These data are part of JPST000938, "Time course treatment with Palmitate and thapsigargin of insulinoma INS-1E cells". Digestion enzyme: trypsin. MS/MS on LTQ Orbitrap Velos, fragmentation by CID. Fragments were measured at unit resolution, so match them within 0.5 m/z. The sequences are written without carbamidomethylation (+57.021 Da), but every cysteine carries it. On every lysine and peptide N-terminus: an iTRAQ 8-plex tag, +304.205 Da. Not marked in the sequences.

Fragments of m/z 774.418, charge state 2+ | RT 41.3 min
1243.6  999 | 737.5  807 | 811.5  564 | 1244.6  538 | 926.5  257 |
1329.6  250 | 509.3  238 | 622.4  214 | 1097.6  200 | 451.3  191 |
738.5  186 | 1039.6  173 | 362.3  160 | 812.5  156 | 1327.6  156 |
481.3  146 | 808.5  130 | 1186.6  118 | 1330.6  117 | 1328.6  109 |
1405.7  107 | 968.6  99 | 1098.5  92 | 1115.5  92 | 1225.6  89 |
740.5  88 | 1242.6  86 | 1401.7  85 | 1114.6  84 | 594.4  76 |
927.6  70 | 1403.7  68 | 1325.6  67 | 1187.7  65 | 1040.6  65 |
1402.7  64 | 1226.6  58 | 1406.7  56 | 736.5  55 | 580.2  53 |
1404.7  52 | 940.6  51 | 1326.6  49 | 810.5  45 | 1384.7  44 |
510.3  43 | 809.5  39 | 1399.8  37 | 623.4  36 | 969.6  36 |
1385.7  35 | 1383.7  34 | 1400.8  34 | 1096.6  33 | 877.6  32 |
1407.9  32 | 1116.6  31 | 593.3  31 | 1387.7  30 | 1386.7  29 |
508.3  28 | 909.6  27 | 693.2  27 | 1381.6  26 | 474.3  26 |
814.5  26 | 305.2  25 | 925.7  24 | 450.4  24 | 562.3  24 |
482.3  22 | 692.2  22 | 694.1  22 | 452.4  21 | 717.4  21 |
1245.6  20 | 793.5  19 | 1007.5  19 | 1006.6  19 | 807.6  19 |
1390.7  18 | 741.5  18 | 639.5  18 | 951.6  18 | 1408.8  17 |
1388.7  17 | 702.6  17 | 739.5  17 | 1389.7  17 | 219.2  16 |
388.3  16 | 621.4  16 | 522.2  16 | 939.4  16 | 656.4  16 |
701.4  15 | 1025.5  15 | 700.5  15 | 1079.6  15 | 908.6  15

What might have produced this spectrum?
{"GFLDACEK": "near certain"}

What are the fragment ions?
362.3 b1, 451.3 y1, 452.4 y1+i, 481.3 a2, 509.3 b2, 510.3 b2+i, 594.4 a3, 622.4 b3, 623.4 b3+i, 737.5 b4, 738.5 b4+i, 740.5 y3, 741.5 y3+i, 808.5 b5, 809.5 b5+i, 811.5 y4, 812.5 y4+i, 926.5 y5, 927.6 y5+i, 940.6 a6, 968.6 b6, 969.6 b6+i, 1039.6 y6, 1040.6 y6+i, 1079.6 b7-18, 1097.6 b7, 1098.5 b7+i, 1186.6 y7, 1187.7 y7+i

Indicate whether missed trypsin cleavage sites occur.
It has none.